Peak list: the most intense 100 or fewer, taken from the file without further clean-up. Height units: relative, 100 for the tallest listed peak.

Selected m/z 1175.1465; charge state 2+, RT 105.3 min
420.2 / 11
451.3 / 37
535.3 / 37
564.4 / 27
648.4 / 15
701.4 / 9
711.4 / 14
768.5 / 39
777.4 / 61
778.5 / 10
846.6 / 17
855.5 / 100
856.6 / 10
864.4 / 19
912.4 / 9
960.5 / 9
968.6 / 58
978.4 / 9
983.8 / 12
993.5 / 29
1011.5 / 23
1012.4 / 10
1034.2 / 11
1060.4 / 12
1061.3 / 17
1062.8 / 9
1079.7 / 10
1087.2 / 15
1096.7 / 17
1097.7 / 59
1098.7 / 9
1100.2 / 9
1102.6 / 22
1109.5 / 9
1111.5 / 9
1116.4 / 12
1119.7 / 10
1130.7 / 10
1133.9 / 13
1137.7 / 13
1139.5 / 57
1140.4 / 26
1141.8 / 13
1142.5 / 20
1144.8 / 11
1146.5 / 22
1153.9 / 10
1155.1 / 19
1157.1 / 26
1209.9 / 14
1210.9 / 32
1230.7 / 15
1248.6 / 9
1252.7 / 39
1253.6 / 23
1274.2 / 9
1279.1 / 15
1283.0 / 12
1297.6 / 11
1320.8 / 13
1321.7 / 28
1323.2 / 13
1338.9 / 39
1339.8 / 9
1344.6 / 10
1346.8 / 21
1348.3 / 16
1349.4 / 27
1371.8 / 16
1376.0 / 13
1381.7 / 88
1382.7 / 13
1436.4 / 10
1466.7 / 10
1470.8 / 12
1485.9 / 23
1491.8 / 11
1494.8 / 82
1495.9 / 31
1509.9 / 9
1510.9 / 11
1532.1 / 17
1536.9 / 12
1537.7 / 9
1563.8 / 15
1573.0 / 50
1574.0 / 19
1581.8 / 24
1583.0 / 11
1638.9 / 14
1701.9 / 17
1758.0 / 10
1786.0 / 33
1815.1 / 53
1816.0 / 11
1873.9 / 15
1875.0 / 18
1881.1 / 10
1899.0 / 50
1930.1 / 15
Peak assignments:
- b1, 420.2
- y1, 451.3
- b2, 535.3
- y2, 564.4
- b3, 648.4
- y3, 711.4
- y4, 768.5
- b4, 777.4
- b4 isotope, 778.5
- y5, 855.5
- y5 isotope, 856.6
- b5, 864.4
- y6, 968.6
- b6-H2O, 993.5
- b6, 1011.5
- b6 isotope, 1012.4
- y7-H2O, 1079.7
- y7, 1097.7
- y7 isotope, 1098.7
- b7, 1139.5
- b7 isotope, 1140.4
- y8, 1210.9
- b8, 1252.7
- b8 isotope, 1253.6
- y9, 1338.9
- y9 isotope, 1339.8
- b9, 1381.7
- b9 isotope, 1382.7
- y10, 1485.9
- b10, 1494.8
- b10 isotope, 1495.9
- b11-H2O, 1563.8
- y11, 1573.0
- y11 isotope, 1574.0
- b11, 1581.8
- b11 isotope, 1583.0
- b12, 1638.9
- y12, 1701.9
- b13, 1786.0
- y13, 1815.1
- y13 isotope, 1816.0
- b14, 1899.0
- y14, 1930.1
Best candidate: (tmtpro)-DDLESFQLEISGFLK(tmtpro), 99%
Calculated mass: 2348.2761 Da | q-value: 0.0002 | Organism: Homo sapiens | Precursor neutral mass: 2348.278 Da | Order not shown by the fragments: none

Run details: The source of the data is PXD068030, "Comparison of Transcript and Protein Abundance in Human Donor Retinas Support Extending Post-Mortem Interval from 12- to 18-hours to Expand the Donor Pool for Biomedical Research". The analysed material came from Homo sapiens. Conditions of this sample: material: retina (macular punch inferior to fovea); mixed in multiplex: post-mortem interval 12 h and 18 h, 7 donors; fraction: high pH fraction 29% acetonitrile. For digestion, trypsin was used. The spectra come from Orbitrap Eclipse, and fragmentation was by CID. Expect fragment mass errors of up to 0.5 m/z.